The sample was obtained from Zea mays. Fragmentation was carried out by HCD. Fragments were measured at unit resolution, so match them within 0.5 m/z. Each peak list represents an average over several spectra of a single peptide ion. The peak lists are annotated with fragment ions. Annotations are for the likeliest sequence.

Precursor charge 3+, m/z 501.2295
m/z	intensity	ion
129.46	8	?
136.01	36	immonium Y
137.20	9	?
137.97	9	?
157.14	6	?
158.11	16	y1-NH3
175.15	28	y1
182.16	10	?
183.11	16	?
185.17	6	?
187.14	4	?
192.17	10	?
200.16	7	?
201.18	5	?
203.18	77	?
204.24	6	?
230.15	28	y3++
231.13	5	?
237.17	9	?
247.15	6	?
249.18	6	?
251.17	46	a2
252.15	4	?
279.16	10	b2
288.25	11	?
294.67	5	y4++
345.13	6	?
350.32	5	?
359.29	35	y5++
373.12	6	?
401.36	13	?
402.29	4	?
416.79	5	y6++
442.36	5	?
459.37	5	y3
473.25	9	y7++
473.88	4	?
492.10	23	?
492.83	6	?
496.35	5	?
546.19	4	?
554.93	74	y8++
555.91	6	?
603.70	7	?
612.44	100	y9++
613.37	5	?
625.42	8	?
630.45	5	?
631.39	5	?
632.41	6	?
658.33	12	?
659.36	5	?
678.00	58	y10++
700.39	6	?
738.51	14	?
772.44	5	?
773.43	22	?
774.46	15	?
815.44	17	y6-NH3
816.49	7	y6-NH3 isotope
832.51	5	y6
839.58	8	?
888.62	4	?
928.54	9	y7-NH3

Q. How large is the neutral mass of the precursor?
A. (m/z − 1.00728) × 3 = 1500.667 Da.

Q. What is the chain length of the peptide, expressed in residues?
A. The peptide has 11 residues.

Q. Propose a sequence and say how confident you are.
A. {"FMDYLDEEQRR": 0.99}

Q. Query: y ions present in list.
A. y1, y3, y4, y5, y6, y7, y8, y9 and y10.

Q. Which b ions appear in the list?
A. b2.

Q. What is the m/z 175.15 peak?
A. The ion at m/z 175.15 is y1, corresponding to the last residue (R), charge 1+.